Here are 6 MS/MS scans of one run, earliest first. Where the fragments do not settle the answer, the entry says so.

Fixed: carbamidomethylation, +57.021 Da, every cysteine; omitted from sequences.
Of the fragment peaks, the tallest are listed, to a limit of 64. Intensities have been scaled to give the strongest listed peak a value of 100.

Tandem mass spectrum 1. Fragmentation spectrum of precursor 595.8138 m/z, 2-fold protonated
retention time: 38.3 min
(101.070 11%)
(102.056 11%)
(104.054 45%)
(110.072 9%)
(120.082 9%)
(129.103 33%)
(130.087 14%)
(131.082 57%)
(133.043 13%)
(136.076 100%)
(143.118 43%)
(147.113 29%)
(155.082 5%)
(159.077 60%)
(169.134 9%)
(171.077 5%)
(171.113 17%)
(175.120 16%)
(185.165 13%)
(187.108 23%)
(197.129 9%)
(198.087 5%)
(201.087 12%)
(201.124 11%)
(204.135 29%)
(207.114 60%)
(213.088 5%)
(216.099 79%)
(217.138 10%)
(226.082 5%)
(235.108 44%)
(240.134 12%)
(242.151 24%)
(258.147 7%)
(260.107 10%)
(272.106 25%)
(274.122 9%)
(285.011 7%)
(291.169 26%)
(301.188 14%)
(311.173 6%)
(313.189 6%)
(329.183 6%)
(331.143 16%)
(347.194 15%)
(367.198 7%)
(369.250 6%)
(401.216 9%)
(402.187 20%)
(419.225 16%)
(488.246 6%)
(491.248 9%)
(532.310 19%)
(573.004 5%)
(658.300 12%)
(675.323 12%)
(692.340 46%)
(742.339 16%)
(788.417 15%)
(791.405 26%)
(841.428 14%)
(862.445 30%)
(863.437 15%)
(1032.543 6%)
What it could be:
1. SAGLAVCLQSGK 99%
Ions assigned: 147.113 (y1); 204.135 (y2); 291.169 (y3); 419.225 (y4); 532.310 (y5); 692.340 (y6); 791.405 (y7); 862.445 (y8); 1032.543 (y10); 159.077 (b2); 216.099 (b3); 329.183 (b4); 129.103 (y1-H2O); 130.087 (y1-NH3); 187.108 (y2-NH3); 401.216 (y4-H2O); 675.323 (y6-NH3); 198.087 (b3-H2O); 311.173 (b4-H2O); 131.082 (a2); 301.188 (a4); 242.151 (internal AGL); 313.189 (internal AGLA); 331.143 (internal AVC); 101.070 (Imm-Q); 133.043 (Imm-C(cam))

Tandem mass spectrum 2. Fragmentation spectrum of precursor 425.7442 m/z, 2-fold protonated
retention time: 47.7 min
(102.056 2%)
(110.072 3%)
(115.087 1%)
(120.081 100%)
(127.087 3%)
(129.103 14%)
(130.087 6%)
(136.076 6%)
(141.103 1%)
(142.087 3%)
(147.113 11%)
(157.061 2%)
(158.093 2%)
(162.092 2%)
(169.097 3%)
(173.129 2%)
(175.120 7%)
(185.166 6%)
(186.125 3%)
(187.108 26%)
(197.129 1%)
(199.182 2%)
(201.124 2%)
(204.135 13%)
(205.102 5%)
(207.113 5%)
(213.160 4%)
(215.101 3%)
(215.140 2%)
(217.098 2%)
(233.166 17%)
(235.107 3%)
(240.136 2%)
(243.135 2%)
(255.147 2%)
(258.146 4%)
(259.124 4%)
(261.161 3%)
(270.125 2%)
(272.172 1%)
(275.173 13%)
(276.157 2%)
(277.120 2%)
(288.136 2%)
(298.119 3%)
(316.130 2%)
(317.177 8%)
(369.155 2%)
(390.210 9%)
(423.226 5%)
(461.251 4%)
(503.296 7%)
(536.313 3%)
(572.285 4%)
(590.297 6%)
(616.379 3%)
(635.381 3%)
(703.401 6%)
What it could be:
1. FSLLGTGR 85%
Ions assigned: 175.120 (y1); 390.210 (y4); 503.296 (y5); 616.379 (y6); 703.401 (y7); 235.107 (b2); 158.093 (y1-NH3); 217.098 (b2-H2O); 207.113 (a2); 120.081 (Imm-F)

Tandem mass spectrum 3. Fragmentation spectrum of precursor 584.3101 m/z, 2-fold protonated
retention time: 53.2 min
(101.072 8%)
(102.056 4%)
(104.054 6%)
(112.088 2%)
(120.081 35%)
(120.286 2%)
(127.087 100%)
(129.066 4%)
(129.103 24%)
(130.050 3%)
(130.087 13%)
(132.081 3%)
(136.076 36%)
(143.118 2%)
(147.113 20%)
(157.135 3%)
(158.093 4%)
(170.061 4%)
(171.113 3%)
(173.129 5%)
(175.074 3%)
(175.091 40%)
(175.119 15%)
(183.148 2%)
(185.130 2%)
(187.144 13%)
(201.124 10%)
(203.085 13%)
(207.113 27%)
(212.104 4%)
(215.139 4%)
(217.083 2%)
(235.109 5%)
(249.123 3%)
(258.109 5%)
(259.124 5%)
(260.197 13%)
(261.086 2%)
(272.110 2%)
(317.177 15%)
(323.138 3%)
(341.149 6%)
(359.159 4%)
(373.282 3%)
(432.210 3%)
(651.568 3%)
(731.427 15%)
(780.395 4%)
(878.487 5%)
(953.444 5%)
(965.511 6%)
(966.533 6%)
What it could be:
1. AMSFEQTLLK 90%
Ions assigned: 147.113 (y1); 260.197 (y2); 373.282 (y3); 731.427 (y6); 878.487 (y7); 203.085 (b2); 129.103 (y1-H2O); 130.087 (y1-NH3); 272.110 (b3-H2O); 175.091 (a2); 359.159 (internal EQT); 101.072 (Imm-Q); 102.056 (Imm-E); 104.054 (Imm-M); 120.081 (Imm-F)

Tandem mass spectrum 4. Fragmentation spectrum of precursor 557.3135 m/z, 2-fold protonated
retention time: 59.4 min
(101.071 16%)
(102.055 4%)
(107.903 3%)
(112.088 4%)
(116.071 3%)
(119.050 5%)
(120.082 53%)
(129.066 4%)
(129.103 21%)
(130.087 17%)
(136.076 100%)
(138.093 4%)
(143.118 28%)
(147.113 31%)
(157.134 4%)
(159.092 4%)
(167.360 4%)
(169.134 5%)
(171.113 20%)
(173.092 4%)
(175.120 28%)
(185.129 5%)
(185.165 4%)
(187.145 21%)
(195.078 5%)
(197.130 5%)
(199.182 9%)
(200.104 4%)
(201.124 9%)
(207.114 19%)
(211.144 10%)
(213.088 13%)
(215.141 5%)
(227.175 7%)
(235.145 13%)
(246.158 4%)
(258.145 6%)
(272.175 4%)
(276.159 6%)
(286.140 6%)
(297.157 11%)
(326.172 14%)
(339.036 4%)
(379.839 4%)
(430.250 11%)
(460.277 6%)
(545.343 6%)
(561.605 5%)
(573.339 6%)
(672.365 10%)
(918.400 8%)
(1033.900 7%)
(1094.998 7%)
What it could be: no peptide assigned

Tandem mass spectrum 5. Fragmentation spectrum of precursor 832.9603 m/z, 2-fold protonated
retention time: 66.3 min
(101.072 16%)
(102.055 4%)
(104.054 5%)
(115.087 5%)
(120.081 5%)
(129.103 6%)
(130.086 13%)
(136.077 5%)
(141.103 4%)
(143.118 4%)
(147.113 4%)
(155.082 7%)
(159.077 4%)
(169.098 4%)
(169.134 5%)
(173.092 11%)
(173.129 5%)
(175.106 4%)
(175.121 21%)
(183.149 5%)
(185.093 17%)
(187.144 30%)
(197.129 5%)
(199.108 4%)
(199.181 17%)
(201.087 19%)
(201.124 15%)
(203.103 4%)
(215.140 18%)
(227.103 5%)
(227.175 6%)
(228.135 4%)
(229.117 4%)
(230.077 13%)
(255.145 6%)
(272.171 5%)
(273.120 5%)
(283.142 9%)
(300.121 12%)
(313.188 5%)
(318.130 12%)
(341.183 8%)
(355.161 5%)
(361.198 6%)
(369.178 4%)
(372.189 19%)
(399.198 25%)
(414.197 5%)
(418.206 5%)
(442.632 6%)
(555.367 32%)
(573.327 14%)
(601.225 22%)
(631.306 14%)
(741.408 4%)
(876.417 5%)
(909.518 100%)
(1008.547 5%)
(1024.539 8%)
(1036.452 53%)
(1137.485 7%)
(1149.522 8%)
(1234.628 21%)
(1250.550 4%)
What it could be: no peptide assigned

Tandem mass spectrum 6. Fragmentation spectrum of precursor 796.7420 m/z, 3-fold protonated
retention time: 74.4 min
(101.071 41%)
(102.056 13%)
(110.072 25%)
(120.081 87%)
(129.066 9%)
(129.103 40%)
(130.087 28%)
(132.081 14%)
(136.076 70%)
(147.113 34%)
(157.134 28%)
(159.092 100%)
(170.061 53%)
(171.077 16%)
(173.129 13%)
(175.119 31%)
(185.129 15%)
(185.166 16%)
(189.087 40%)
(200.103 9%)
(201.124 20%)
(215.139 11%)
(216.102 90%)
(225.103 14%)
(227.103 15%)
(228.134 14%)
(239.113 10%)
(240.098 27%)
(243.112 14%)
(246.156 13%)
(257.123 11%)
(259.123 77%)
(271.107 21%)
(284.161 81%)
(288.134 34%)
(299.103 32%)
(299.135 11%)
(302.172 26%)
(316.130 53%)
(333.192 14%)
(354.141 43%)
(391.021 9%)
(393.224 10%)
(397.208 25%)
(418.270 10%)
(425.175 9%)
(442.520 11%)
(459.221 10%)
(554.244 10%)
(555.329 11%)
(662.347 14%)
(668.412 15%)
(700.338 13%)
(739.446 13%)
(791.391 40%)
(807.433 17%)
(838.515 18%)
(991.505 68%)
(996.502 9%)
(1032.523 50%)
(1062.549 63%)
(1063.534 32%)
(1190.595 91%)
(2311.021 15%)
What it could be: no peptide assigned

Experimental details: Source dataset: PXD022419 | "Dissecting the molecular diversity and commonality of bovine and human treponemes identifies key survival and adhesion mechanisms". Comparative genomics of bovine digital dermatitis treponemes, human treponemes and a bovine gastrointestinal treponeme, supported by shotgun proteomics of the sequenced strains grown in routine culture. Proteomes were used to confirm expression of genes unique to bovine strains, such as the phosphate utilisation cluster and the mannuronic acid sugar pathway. Conditions of this sample: organism: Treponema sp. T19; material: cell pellet. The enzyme used for digestion was trypsin. Instrument used: Q Exactive.